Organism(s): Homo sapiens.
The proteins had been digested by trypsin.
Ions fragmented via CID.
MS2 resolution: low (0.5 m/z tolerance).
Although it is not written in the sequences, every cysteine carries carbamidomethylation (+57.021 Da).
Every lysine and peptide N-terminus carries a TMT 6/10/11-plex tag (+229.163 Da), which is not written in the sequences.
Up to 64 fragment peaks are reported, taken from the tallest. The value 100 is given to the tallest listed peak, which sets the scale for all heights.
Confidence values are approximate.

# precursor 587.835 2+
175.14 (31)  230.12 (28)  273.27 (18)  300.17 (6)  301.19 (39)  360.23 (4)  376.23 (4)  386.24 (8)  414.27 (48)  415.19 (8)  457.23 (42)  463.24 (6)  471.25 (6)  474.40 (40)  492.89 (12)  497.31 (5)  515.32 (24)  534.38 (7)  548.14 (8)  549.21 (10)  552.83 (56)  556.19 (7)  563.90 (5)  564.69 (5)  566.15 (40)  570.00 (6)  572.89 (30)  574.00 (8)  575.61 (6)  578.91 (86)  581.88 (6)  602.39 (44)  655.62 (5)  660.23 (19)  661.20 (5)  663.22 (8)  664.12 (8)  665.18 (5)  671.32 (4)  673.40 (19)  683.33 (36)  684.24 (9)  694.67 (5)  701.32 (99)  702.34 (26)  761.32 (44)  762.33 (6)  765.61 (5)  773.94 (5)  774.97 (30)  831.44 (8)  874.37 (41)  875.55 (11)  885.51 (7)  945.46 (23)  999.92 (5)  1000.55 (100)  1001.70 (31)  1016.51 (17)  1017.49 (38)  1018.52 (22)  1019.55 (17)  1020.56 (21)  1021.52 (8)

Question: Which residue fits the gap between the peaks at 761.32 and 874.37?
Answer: Observed difference: 113.05. Matching residue: leucine or isoleucine (L/I). Residue mass: 113.08.

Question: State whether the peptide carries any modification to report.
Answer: Modifications to report: none.

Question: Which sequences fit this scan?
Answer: ALTSVPSDR
Estimated probability: 0.99

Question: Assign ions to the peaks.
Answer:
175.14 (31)[y1]  230.12 (28)[?]  273.27 (18)[a1]  300.17 (6)[?]  301.19 (39)[b1]  360.23 (4)[y3-NH3]  376.23 (4)[?]  386.24 (8)[a2]  414.27 (48)[b2]  415.19 (8)[b2 iso1]  457.23 (42)[?]  463.24 (6)[?]  471.25 (6)[?]  474.40 (40)[y4]  492.89 (12)[?]  497.31 (5)[b3-H2O]  515.32 (24)[b3]  534.38 (7)[?]  548.14 (8)[?]  549.21 (10)[?]  552.83 (56)[?]  556.19 (7)[y5-NH3]  563.90 (5)[?]  564.69 (5)[?]  566.15 (40)[?]  570.00 (6)[?]  572.89 (30)[?]  574.00 (8)[?]  575.61 (6)[?]  578.91 (86)[parent-H2O^2+]  581.88 (6)[?]  602.39 (44)[b4]  655.62 (5)[?]  660.23 (19)[y6]  661.20 (5)[y6 iso1]  663.22 (8)[?]  664.12 (8)[?]  665.18 (5)[?]  671.32 (4)[?]  673.40 (19)[a5]  683.33 (36)[?]  684.24 (9)[?]  694.67 (5)[?]  701.32 (99)[b5]  702.34 (26)[b5 iso1]  761.32 (44)[y7]  762.33 (6)[y7 iso1]  765.61 (5)[?]  773.94 (5)[?]  774.97 (30)[?]  831.44 (8)[?]  874.37 (41)[y8]  875.55 (11)[y8 iso1]  885.51 (7)[b7]  945.46 (23)[?]  999.92 (5)[?]  1000.55 (100)[b8]  1001.70 (31)[b8 iso1]  1016.51 (17)[?]  1017.49 (38)[?]  1018.52 (22)[?]  1019.55 (17)[?]  1020.56 (21)[?]  1021.52 (8)[?]

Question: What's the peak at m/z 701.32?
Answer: What appears at m/z 701.32 is b5, namely the first 5 residues (ALTSV), charge 1+.